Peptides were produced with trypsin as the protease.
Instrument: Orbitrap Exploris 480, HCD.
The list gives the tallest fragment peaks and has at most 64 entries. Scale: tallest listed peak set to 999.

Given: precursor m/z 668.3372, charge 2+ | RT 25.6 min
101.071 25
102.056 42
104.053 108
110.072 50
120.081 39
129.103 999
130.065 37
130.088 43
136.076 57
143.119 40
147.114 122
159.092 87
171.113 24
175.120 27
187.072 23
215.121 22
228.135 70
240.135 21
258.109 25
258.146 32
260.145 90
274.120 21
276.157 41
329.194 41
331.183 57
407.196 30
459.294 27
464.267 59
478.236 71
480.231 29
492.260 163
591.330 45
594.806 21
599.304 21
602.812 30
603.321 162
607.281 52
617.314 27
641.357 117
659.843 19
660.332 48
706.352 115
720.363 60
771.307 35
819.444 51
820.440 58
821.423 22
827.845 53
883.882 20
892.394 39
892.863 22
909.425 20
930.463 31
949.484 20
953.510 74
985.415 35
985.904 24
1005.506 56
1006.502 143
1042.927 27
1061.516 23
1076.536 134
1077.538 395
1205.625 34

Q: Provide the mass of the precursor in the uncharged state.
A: 1334.660 Da, the result of (m/z minus 1.00728) times 2.

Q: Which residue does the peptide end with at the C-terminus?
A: Lysine (K).

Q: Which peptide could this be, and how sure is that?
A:
1) MKAGEVLEAMEK	0.99

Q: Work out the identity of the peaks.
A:
* 129.103 = y1-H2O
* 1076.536 = y10
* 147.114 = y1
* 104.053 = imm M
* 260.145 = b2
* 478.236 = y4
* 720.363 = y6
* 331.183 = b3
* 1005.506 = y9
* 607.281 = y5
* 819.444 = y7
* 130.088 = y1-NH3
* 102.056 = imm E
* 276.157 = y2
* 258.146 = y2-H2O
* 930.463 = y8-H2O
* 407.196 = y3
* 602.812 = y11 2+
* 258.109 = int(AGE)

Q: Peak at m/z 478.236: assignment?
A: At m/z 478.236: y4, corresponding to the last 4 residues (AMEK), charge 1+.

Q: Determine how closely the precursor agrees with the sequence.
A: Theoretical m/z = 668.3360, thus error = +1.8 ppm.

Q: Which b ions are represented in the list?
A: b2 and b3.